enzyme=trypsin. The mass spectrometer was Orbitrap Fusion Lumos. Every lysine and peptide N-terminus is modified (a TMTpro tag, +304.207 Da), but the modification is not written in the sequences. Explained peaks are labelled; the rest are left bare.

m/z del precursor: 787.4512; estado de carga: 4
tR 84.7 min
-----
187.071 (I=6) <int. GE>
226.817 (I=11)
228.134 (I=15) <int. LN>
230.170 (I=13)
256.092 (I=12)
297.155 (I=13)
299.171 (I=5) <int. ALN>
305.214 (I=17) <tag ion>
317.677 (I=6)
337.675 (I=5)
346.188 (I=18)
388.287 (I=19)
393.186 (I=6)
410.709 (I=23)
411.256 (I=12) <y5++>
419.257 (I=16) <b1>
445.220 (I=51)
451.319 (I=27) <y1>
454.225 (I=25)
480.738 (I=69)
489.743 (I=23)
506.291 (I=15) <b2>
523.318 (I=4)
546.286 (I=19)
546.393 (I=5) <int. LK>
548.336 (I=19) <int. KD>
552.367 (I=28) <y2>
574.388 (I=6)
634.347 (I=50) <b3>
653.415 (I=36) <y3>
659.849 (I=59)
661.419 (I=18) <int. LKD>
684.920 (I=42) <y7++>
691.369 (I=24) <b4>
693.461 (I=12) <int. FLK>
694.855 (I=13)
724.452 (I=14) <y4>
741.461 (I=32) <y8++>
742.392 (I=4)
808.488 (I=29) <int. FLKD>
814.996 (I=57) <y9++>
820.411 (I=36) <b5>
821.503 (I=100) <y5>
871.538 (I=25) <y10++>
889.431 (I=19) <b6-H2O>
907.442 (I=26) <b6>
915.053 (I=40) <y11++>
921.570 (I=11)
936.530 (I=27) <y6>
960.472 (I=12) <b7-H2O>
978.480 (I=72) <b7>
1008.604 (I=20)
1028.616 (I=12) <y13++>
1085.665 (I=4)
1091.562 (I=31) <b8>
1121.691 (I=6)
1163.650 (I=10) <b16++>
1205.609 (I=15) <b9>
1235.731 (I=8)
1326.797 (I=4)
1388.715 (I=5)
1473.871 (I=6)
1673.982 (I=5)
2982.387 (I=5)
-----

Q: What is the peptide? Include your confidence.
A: NSQGESALNLSLFLKDPATTK, probability 0.99